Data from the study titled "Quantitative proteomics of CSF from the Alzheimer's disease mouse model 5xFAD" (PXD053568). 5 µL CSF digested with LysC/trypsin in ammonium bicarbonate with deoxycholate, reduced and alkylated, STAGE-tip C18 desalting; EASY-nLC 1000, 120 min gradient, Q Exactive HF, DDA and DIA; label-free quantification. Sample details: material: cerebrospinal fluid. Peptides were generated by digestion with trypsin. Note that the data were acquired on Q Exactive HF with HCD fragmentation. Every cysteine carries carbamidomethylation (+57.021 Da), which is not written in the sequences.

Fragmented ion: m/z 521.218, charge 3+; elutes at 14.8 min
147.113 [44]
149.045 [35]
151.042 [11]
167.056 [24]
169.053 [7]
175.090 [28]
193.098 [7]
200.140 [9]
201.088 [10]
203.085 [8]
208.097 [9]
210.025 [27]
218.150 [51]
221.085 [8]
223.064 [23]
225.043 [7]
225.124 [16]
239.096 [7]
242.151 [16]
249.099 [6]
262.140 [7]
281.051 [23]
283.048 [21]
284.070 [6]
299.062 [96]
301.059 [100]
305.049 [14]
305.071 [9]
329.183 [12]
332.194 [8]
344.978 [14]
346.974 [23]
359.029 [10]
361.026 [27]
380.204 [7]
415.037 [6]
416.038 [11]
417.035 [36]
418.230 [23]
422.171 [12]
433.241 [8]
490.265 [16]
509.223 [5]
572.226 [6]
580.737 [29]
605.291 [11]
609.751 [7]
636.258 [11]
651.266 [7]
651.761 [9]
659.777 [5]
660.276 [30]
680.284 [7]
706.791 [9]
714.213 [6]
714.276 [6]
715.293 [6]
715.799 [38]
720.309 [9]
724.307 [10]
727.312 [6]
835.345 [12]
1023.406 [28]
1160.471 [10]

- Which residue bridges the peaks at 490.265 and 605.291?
  Gap: 115.026 | Match: aspartate (D) | Residue mass: 115.027

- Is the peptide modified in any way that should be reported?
  Modifications to report: none.

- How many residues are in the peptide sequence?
  Its length is 15 residues.

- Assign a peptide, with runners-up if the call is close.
  MAAQHGMDDDGTGQK
Certainty: high

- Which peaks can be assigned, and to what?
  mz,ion
147.11,y1+
715.80,y14++
580.74,y11++
175.09,a2+
1023.41,y10+
490.27,y5+
835.35,y8+
605.29,y6+
636.26,y12-NH3++
1160.47,y11+
706.79,y14-H2O++
203.09,b2+
433.24,y4+
332.19,y3+
680.28,y13++
572.23,y11-NH3++

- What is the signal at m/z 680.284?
  That peak, m/z 680.284, is y13++: the last 13 residues (AQHGMDDDGTGQK), charge 2+.

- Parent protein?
  Gelsolin (Gsn, P13020), residues 431 to 445.